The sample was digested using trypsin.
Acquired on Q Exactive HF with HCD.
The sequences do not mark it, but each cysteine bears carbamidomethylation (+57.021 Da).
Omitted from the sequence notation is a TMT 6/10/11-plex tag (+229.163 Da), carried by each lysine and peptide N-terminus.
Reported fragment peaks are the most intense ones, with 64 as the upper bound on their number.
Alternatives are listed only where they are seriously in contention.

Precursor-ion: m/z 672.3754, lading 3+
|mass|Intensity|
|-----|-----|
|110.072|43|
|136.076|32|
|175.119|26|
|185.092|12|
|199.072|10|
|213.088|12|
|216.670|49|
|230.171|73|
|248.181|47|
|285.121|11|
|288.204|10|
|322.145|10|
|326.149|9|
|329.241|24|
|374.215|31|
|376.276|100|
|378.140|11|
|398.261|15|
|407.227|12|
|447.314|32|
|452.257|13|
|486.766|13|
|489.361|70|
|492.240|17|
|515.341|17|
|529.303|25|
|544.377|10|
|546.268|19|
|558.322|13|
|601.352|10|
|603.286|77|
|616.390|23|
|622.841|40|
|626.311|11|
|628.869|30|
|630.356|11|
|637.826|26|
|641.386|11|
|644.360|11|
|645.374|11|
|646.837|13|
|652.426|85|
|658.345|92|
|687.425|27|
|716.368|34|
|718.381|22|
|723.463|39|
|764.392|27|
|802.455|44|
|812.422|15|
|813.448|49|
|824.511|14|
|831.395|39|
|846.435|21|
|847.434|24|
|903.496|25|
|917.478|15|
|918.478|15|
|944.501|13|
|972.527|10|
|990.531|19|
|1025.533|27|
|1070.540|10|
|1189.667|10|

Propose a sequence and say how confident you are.
#1 ATLTADTSSNTAYLK	99%

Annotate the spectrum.
376.276 y1
489.361 y2
652.426 y3
723.463 y4
824.511 y5
515.341 b3
616.390 b4
687.425 b5
802.455 b6
903.496 b7
990.531 b8
972.527 b8-18
136.076 Imm-Y
230.171 cleaved tag
Probable second peptide in the scan: LCASGAGAAPDPAVEEIR (3+, m/z 671.68): y1 175.119, y2 288.204, b5 718.381, y7 813.448, b7 846.435, b8 917.478, y9 1025.533